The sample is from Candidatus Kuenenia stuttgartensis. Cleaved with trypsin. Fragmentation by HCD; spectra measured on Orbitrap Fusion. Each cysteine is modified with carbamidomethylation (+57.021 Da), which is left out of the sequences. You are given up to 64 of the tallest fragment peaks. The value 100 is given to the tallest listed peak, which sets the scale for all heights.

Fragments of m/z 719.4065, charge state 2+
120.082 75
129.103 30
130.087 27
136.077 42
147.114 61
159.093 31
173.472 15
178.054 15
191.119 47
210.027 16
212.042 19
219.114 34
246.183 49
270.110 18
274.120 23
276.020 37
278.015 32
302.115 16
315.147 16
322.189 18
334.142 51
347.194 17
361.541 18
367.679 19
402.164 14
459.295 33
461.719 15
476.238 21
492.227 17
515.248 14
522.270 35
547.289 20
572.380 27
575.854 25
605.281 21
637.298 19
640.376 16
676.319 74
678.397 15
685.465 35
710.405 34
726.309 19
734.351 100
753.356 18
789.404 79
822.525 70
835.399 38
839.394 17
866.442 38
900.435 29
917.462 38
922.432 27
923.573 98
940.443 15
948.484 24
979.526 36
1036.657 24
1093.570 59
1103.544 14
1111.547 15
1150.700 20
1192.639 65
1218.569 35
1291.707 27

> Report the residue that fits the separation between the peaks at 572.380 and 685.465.
Observed 113.085, residue mass 113.084, matched to leucine or isoleucine (L/I).

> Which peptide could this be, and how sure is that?
GTENLTHLINVVK
Reliability: high
Runners-up: n/a

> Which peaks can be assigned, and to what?
923.573 -> y8, 822.525 -> y7, 1192.639 -> b11, 147.114 -> y1, 1093.570 -> b10, 246.183 -> y2, 866.442 -> b8, 979.526 -> b9, 685.465 -> y6, 710.405 -> precursor-H2O(2+), 459.295 -> y4, 129.103 -> y1-H2O, 1291.707 -> b12, 572.380 -> y5, 130.087 -> y1-NH3, 575.854 -> y10(2+), 1036.657 -> y9, 1150.700 -> y10, 547.289 -> b10(2+), 270.110 -> b3-H2O, 753.356 -> b7, 640.376 -> y11(2+), 515.248 -> b5, 402.164 -> b4
Likely co-fragmented peptide: FADWQIAEEAEK [z=2] - 219.114 -> b2, 334.142 -> b3, 347.194 -> y3, 476.238 -> y4, 605.281 -> y5, 676.319 -> y6, 789.404 -> y7, 917.462 -> y8, 1103.544 -> y9, 1218.569 -> y10